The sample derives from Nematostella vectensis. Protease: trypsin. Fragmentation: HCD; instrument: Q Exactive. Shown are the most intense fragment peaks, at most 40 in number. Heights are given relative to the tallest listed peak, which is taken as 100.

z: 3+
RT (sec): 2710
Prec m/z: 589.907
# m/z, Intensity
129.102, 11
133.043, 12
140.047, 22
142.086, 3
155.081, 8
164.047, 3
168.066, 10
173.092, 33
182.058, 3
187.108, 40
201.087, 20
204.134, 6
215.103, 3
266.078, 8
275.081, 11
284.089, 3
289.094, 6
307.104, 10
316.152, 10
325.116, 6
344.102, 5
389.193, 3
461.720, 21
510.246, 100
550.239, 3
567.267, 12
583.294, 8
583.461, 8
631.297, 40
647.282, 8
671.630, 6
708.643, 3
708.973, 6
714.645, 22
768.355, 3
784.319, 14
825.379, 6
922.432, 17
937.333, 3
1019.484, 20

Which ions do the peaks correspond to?
631.297 y5 | 316.152 y5^2 | 768.355 y6 | 825.379 y7 | 922.432 y8 | 461.720 y8^2 | 1019.484 y9 | 510.246 y9^2 | 567.267 y10^2 | 647.282 y11^2 | 784.319 y14^2 | 201.087 b2 | 173.092 a2 | 155.081 PG internal | 275.081 C[Carbamidomethyl]N internal | 389.193 PPGH internal | 133.043 C(cam) immonium

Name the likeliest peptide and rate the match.
AEGGC[Carbamidomethyl]C[Carbamidomethyl]NPPGHPQAC[Carbamidomethyl]R
Conf.: very high, 99%